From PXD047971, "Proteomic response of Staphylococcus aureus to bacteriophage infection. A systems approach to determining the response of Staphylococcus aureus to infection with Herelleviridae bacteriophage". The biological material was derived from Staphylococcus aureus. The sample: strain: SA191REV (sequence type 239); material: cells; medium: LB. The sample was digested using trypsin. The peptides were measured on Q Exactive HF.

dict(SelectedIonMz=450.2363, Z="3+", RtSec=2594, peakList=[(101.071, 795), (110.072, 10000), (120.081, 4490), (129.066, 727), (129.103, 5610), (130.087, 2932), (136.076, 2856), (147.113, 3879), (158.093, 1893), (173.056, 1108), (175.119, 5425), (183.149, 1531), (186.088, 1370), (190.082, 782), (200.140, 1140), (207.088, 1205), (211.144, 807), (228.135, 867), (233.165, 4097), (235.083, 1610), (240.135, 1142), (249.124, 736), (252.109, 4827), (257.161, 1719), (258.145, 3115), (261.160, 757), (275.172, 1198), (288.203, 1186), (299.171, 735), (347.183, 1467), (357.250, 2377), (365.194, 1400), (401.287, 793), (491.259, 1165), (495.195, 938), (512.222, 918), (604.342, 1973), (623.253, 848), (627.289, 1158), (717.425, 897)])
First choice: NHQDQLNAAPIK
Probability: 90%
Molecular formula: C57H93N19O19 | Precursor error: -1.8 ppm | Matched intensity: 43% | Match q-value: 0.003 | Measured neutral mass: 1347.687 Da
Fragment annotation: 110.072 -> imm. H, 129.103 -> y1-H2O+, 252.109 -> b2+, 147.113 -> y1+, 130.087 -> y1-NH3+, 357.250 -> y3+, 235.083 -> b2-NH3+, 240.135 -> internal-AAP, 495.195 -> b4+, 623.253 -> b5+, 101.071 -> imm. Q, 299.171 -> internal-LNA